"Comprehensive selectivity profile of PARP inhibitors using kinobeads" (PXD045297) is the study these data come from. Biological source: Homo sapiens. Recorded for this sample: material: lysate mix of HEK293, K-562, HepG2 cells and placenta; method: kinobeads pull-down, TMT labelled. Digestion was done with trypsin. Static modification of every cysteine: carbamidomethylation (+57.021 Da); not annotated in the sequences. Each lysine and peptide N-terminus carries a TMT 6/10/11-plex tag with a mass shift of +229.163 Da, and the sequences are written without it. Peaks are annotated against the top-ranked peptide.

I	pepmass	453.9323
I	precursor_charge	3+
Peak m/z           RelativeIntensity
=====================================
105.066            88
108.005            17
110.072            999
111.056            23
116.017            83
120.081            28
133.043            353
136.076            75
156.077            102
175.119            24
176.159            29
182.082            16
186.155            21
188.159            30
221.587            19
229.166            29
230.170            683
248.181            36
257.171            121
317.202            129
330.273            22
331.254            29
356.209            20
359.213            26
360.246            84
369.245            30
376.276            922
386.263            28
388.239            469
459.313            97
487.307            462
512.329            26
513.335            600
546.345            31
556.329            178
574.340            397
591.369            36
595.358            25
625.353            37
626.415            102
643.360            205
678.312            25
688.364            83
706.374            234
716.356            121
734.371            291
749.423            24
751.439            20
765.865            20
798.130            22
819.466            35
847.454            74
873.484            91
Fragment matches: 110.072 -> immonium H, 133.043 -> immonium C(cam), 230.170 -> tag ion, 257.171 -> y2²⁺, 317.202 -> b1, 360.246 -> a2, 376.276 -> y1, 388.239 -> b2, 459.313 -> a3, 487.307 -> b3, 513.335 -> y2, 546.345 -> a4, 556.329 -> b4-H2O, 574.340 -> b4, 626.415 -> y3, 706.374 -> a5, 716.356 -> b5-H2O, 734.371 -> b5, 847.454 -> b6, 873.484 -> y5
Plausible peptides: {"SAVSCIHK": 0.99}
Molecular formula: C53[13C]8H104N14[15N]2O16S | Mass error: +0.3 ppm | Share of listed intensity explained: 83% | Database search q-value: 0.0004 | Protein: Serine/threonine-protein kinase Nek9 (NEK9, Q8TD19) | Observed mass: 1358.775 Da